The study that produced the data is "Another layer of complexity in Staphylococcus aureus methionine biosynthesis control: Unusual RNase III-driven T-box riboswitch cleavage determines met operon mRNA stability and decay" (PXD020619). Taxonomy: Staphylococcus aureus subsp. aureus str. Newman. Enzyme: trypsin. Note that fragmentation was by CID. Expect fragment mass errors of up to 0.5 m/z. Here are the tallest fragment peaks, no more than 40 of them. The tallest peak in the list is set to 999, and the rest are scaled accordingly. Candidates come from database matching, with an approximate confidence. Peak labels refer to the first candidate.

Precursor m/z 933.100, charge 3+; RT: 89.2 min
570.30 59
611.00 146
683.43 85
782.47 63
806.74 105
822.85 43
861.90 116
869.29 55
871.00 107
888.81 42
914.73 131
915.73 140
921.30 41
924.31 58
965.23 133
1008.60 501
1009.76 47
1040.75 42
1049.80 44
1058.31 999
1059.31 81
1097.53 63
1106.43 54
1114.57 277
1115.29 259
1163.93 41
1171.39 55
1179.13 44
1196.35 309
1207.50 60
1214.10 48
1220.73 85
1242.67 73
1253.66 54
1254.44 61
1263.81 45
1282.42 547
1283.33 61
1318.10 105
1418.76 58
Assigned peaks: 570.30 (b5) | 611.00 (y10^2) | 683.43 (b6) | 782.47 (b7) | 806.74 (y14^2) | 861.90 (y15-18^2) | 871.00 (y15^2) | 914.73 (y16^2) | 965.23 (y17^2) | 1008.60 (y18^2) | 1058.31 (y19^2) | 1114.57 (y20^2) | 1163.93 (b22^2) | 1196.35 (y21^2) | 1220.73 (y10) | 1253.66 (y22^2) | 1282.42 (y23^2) | 1318.10 (y24^2) | 1418.76 (y12)
Best match: YAGDYIVSTSEGK(+8)PTPGYESTNMWK(+8) (prob. 99%)
Mods: a heavy SILAC label on K13 and a heavy SILAC label on K25; Chemical formula: C112[13C]12H181N25[15N]4O42S; Calculated mass: 2796.2924 Da; Explained intensity: 73%; Backbone bonds with an ion: 14 of 24; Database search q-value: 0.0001; Protein match: Iron compound ABC transporter, iron compound-binding protein (NWMN_2185, A0A0H3KA04); Location: 236-260; Organism: Staphylococcus aureus; Order not shown by the fragments: G12-K13, P14-T15, P16-N22, M23-K25